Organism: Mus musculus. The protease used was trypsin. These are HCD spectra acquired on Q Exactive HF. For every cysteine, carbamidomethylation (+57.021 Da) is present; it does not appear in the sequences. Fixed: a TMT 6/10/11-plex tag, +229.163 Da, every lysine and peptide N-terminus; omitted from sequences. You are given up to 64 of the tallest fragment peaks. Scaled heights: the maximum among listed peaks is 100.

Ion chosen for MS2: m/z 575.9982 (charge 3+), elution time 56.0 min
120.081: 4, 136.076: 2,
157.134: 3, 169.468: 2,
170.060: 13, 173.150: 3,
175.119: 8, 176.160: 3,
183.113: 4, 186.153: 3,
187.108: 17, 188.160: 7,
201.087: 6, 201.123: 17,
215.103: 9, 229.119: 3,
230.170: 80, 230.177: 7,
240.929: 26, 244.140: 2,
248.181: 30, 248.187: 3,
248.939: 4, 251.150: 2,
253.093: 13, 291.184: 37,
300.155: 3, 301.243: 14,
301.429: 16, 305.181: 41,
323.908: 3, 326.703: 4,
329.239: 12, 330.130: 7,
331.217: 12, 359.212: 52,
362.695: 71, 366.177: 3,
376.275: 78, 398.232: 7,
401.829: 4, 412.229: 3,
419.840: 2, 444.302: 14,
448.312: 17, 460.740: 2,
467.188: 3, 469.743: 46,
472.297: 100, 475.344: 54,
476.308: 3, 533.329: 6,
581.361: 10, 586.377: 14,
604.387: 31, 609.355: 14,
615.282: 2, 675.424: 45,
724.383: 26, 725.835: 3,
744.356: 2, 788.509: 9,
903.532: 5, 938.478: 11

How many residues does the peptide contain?
11 amino acid residues.

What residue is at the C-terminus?
The residue is lysine (K).

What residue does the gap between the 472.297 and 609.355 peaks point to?
The match is histidine (H): gap 137.058, residue mass 137.059.

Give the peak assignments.
187.108: int DV-CO, 201.087: int AE, 201.123: int DL-CO, 215.103: int DV, 229.119: int DL, 230.170: cleaved tag, 251.150: int LH, 253.093: int HD, 300.155: int DLA, 305.181: b3++, 330.130: int DVD, 331.217: a1, 359.212: b1, 362.695: b4++, 366.177: int LHD, 376.275: y1, 412.229: b5++, 444.302: a2, 460.740: b6-H2O++, 467.188: int HDVD, 469.743: b6++, 472.297: b2, 475.344: y2, 581.361: a3, 586.377: y3-H2O, 604.387: y3, 609.355: b3, 675.424: y4, 724.383: b4, 788.509: y5, 903.532: y6, 938.478: b6

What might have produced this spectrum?
ELHDVDLAEVK
Probability correct: 99%

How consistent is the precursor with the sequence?
m/z (calc) = 575.9978; error = +0.8 ppm.

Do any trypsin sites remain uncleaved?
Zero.

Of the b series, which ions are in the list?
b1, b2, b3, b4, b5 and b6.